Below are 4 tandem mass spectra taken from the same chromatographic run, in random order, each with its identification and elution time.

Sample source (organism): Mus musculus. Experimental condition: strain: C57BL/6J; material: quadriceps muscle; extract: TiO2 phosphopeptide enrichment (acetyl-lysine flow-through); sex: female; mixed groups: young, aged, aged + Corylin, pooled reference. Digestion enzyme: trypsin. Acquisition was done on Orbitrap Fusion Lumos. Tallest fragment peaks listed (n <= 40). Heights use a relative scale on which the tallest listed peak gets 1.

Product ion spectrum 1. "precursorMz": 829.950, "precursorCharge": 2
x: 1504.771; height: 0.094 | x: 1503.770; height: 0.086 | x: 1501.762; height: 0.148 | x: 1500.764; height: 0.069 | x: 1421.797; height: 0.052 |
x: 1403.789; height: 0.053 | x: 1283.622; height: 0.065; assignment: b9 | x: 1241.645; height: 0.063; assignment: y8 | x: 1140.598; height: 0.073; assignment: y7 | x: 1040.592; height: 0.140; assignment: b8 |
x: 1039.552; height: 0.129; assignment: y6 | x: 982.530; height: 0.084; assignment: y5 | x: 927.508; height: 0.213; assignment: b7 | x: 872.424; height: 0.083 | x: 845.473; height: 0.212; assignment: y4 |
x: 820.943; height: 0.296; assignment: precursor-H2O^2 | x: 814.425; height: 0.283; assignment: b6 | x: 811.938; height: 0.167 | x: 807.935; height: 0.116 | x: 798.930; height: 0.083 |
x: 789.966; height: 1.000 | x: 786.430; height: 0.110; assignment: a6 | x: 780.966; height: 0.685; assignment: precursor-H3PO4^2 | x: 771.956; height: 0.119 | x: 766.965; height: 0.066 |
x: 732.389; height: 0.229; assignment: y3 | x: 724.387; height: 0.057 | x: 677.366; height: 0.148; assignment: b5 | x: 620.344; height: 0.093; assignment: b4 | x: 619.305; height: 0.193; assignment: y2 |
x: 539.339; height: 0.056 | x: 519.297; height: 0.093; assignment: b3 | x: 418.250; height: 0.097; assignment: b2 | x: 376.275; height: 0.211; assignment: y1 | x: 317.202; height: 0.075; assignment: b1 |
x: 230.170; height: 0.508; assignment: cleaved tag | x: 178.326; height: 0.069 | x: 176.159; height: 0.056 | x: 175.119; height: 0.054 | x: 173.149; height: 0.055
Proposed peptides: {"[TMT6plex]-STTTGHLIY[Phospho]K[TMT6plex]": 0.99}
Retention time: 37.5 min

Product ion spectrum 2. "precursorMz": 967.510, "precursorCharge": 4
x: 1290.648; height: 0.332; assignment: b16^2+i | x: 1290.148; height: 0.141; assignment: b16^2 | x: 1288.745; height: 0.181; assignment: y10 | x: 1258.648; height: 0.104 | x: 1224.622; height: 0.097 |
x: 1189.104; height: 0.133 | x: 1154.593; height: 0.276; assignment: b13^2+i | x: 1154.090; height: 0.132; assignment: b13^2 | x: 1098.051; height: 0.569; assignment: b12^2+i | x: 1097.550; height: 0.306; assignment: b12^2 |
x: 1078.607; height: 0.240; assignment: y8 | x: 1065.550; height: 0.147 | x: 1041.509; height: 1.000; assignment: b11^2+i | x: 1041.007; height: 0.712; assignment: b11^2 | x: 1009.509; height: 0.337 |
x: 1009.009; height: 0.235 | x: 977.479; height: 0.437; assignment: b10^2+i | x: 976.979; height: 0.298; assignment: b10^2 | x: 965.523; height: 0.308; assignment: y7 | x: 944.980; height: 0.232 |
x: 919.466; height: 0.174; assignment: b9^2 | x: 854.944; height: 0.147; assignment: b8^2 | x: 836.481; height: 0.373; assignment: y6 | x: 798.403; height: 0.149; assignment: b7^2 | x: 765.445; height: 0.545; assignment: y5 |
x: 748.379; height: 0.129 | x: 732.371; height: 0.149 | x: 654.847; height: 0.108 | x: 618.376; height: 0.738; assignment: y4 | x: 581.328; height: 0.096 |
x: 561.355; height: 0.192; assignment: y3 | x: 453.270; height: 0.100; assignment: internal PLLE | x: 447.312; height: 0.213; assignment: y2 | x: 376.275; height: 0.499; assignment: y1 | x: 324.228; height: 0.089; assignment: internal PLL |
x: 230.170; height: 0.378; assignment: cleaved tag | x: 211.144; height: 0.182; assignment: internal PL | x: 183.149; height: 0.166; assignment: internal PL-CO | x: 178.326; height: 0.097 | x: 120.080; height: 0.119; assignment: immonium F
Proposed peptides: {"[TMT6plex]-DS[Phospho]K[TMT6plex]MK[TMT6plex]GT[Phospho]LEDQIISANPLLEAFGNAK[TMT6plex]": 0.99}
Retention time: 80.5 min

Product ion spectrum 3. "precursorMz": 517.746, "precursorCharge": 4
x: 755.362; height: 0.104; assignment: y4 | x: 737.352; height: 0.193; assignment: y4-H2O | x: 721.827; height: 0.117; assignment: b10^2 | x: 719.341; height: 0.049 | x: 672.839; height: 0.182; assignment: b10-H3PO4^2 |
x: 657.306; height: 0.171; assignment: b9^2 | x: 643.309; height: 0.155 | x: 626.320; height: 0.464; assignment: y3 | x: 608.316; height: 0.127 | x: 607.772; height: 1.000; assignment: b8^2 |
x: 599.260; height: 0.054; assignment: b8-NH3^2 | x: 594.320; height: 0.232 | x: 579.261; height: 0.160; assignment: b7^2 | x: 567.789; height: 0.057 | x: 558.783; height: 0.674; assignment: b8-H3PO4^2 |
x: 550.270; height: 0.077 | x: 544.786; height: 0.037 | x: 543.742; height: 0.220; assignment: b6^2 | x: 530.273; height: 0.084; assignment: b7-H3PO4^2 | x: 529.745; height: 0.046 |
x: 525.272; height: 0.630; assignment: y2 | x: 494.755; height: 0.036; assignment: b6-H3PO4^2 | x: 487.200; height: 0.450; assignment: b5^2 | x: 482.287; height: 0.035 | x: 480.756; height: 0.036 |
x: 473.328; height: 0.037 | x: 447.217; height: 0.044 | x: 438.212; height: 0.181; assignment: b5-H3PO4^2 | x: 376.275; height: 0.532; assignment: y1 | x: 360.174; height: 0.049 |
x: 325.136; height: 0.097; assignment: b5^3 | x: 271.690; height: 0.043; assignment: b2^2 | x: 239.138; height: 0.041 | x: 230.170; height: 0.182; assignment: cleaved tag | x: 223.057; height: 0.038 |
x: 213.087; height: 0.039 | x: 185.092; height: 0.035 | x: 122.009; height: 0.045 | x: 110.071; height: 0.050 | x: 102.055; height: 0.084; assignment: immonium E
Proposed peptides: {"[TMT6plex]-RRS[Phospho]C[Methylthio]DLAGVETC[Methylthio]K[TMT6plex]": 0.99}
Retention time: 52.6 min

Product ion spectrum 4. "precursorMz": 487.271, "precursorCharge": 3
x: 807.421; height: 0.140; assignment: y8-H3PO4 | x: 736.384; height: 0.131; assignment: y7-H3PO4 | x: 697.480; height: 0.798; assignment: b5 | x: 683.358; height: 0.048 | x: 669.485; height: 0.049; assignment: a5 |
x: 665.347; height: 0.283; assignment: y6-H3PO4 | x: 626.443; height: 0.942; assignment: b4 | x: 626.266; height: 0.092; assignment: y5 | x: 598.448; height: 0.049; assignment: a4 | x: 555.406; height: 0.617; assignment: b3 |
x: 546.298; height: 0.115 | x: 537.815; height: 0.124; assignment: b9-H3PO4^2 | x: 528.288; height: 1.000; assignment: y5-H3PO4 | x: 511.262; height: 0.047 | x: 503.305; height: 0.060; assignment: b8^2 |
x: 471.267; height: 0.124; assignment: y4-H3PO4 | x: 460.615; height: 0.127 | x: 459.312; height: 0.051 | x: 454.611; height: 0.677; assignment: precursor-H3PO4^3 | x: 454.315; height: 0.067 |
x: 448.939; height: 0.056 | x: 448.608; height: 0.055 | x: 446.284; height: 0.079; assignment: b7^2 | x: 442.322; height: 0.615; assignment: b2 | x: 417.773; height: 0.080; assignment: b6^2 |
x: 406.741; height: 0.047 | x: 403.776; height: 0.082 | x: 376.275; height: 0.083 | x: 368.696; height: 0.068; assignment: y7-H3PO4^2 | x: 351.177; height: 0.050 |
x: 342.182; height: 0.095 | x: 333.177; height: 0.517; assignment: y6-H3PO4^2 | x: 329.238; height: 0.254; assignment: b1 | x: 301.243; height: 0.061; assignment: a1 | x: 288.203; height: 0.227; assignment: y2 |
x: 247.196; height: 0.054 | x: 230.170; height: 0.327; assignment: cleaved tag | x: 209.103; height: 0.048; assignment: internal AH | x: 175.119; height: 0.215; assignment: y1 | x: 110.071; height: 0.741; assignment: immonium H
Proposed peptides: {"[TMT6plex]-VLIAAHGNS[Phospho]LR": 0.99}
Retention time: 42.0 min